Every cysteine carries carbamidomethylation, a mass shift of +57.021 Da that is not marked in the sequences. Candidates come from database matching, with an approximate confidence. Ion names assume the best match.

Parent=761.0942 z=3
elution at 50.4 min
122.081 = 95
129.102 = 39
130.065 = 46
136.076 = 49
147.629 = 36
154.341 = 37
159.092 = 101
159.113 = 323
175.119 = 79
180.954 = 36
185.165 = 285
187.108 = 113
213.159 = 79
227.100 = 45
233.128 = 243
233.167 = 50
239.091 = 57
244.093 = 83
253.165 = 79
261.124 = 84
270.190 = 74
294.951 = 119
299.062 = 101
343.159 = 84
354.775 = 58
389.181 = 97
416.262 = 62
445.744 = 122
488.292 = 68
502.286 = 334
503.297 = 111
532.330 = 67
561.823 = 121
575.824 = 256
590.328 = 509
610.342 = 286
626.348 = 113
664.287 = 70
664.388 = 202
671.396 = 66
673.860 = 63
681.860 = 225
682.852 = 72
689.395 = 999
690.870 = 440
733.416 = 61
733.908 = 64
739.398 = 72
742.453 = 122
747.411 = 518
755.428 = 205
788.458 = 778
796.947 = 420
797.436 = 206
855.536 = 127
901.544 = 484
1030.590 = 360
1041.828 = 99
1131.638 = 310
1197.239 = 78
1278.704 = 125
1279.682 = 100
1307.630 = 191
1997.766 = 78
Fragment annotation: 159.113 (internal VS-CO); 175.119 (y(1)); 185.165 (internal LV-CO); 187.108 (internal VS); 213.159 (internal LV); 253.165 (b(2)-NH3); 270.190 (b(2)); 445.744 (b(7)++); 502.286 (b(8)++); 503.297 (y(4)); 575.824 (b(9)++); 590.328 (y(5)); 626.348 (b(10)++); 664.388 (b(5)); 671.396 (y(6)-H2O); 681.860 (b(11)-H2O++); 689.395 (y(6)); 690.870 (b(11)++); 747.411 (b(12)++); 755.428 (p-NH3+++); 788.458 (y(7)); 796.947 (b(13)++); 901.544 (y(8)); 1030.590 (y(9)); 1131.638 (y(10)); 1278.704 (y(11))
Best candidate: LRHEKPEIFTELVVSNITR
Certainty: 99%
Modified residues: none; Theoretical neutral mass: 2280.2590 Da; Source protein: Rho GTPase-activating protein 19 (ARHGAP19, Q14CB8)

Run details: The sample was prepared from Homo sapiens. Digestion was done with trypsin. How were the ions fragmented? By HCD.